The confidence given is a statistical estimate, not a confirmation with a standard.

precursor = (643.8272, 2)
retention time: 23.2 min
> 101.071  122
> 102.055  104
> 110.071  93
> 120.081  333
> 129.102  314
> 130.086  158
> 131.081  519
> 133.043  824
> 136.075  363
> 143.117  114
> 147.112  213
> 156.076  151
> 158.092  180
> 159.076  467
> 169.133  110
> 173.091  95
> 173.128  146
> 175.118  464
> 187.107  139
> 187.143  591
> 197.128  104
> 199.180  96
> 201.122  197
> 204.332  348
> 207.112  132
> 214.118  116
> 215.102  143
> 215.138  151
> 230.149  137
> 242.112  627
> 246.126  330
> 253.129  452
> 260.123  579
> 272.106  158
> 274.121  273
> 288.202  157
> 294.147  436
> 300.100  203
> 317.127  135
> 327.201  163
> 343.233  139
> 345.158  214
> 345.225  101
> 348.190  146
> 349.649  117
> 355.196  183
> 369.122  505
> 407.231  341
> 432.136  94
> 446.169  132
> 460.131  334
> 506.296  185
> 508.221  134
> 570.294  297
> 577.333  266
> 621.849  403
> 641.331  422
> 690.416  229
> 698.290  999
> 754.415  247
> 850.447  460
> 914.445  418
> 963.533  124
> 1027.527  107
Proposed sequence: SATLC[Carbamidomethyl]IAYLM[Oxidation]K
ID confidence: 95%
PTMs: carbamidomethylation on C5 and oxidation on M10
Mass error: -0.9 ppm
Observed mass: 1285.640 Da
Peak labels:
| m/z | ion |
|---|---|
| 133.043 | Imm-C(cam) |
| 242.112 | b3-H2O |
| 260.123 | b3 |
| 131.081 | a2 |
| 159.076 | b2 |
| 850.447 | y7-CH4SO |
| 294.147 | y2 |
| 641.331 | y5 |
| 914.445 | y7 |
| 136.075 | Imm-Y |
| 407.231 | y3 |
| 129.102 | y1-H2O |
| 570.294 | y4 |
| 577.333 | y5-CH4SO |
| 754.415 | y6 |
| 690.416 | y6-CH4SO |
| 345.158 | internal C[Carbamidomethyl]IA |
| 147.112 | y1 |
| 506.296 | y4-CH4SO |
| 355.196 | b4-H2O |
| 130.086 | y1-NH3 |
| 348.190 | internal IAY |
| 343.233 | y3-CH4SO |
| 230.149 | y2-CH4SO |
| 508.221 | internal C[Carbamidomethyl]IAY |
| 963.533 | y8-CH4SO |
| 1027.527 | y8 |

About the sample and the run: The material is from Mus musculus. Conditions of this sample: genotype: wild type; treatment: anti-MCCA antibody pull-down. The digestion used trypsin. Acquisition details: instrument Q Exactive, fragmentation HCD.